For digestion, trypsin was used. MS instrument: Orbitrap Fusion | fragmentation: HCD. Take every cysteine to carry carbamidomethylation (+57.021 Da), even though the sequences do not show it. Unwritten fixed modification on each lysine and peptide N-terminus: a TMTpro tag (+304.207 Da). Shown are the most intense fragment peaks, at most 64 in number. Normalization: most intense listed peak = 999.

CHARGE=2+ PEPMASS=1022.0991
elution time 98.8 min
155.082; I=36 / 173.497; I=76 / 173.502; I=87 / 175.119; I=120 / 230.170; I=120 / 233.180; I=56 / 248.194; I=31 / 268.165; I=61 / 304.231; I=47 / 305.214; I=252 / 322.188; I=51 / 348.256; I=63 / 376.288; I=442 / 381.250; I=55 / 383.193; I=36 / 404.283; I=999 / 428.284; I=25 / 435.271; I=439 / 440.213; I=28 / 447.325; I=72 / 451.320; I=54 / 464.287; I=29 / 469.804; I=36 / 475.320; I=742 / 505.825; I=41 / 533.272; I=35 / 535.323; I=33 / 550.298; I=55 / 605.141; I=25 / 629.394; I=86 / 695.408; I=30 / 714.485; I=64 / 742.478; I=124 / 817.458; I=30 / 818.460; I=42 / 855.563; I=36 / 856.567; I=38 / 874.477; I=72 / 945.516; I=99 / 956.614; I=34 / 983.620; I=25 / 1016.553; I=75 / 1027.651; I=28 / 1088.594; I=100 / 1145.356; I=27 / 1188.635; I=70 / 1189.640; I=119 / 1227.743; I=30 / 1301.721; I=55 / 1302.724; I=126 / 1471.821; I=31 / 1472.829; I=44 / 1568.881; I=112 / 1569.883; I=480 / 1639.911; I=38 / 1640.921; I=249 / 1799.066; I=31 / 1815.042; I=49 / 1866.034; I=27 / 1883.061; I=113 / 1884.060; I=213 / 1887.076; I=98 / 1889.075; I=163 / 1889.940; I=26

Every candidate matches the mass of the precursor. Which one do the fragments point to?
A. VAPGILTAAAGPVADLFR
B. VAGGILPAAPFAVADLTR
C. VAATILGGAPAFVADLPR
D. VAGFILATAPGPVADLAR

VAPGILTAAAGPVADLFR, listed as A.

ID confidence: 0.99
Peak assignments: 175.12: y1 +R | 322.19: y2 +F | 435.27: y3 +L | 550.30: y4 +D | 817.46: y7 +PVA | 874.48: y8 +G | 945.52: y9 +A | 1016.55: y10 +A | 1188.64: y12 +TA | 1301.72: y13 +L | 1471.82: y15 +GI | 1568.88: y16 +P | 1639.91: y17 +A | 404.28: b1 +V | 475.32: b2 +A | 629.39: b4 +PG | 742.48: b5 +I | 855.56: b6 +L | 956.61: b7 +T | 1027.65: b8 +A | 533.27: y4-NH3 | 376.29: a1 | 447.33: a2 | 714.49: a5 | 155.08: PG internal | 268.17: PGI internal | 381.25: PGIL internal | 383.19: PVAD internal | 305.21: tag ion | 856.57: b6 isotope | 1472.83: y15 isotope